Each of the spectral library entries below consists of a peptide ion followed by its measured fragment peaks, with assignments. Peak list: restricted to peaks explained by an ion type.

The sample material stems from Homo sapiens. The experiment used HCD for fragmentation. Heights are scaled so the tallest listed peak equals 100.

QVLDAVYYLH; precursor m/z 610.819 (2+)
110.072 28 imm(H)
136.076 39 imm(Y)
156.077 100 y1
200.139 72 a2
201.123 9 internal LD-CO
210.124 23 b2-H2O
228.134 29 b2
229.118 23 internal LD
269.161 43 y2
286.139 10 internal DAV
300.155 11 internal LDA
324.190 14 b3-NH3
327.132 12 internal YY
341.219 8 b3
432.224 26 y3
438.233 12 b4-H2O
439.217 28 b4-NH3
509.273 13 b5-H2O
510.257 10 b5-NH3
595.287 42 y4
601.819 26 prec-H2O^2
608.344 19 b6-H2O
694.354 20 y5
765.391 24 y6
771.401 17 b7-H2O
880.419 35 y7
934.463 17 b8-H2O
993.505 28 y8
1047.542 10 b9-H2O
Conf.: very strong, 99%